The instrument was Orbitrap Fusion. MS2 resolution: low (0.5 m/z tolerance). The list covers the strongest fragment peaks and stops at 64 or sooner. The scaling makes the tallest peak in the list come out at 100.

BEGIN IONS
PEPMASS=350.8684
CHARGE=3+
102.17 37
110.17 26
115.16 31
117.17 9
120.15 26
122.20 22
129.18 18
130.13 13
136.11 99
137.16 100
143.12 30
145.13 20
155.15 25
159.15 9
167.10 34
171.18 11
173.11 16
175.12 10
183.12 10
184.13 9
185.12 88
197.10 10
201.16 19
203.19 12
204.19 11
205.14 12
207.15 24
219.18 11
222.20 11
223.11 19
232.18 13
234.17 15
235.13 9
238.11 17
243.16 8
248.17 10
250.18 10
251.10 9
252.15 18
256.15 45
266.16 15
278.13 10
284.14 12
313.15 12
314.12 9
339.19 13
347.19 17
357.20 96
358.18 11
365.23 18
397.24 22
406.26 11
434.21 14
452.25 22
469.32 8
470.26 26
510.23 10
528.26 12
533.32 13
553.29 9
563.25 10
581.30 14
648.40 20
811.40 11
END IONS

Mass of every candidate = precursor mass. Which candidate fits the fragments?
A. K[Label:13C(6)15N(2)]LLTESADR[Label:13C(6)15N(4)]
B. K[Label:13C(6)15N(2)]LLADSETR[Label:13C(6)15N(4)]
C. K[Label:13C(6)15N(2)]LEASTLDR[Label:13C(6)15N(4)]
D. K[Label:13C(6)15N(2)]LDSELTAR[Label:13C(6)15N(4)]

D

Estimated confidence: 99%
Interpreted peaks:
m/z 167.10: y1-18
m/z 183.12: b3(2+)
m/z 185.12: y1
m/z 222.20: a2
m/z 232.18: b2-18
m/z 238.11: y2-18
m/z 250.18: b2
m/z 256.15: y2
m/z 347.19: b3-18
m/z 357.20: y3
m/z 358.18: y3 M+1
m/z 365.23: b3
m/z 434.21: b4-18 or b8(2+)
m/z 452.25: b4
m/z 470.26: y4
m/z 563.25: b5-18
m/z 581.30: b5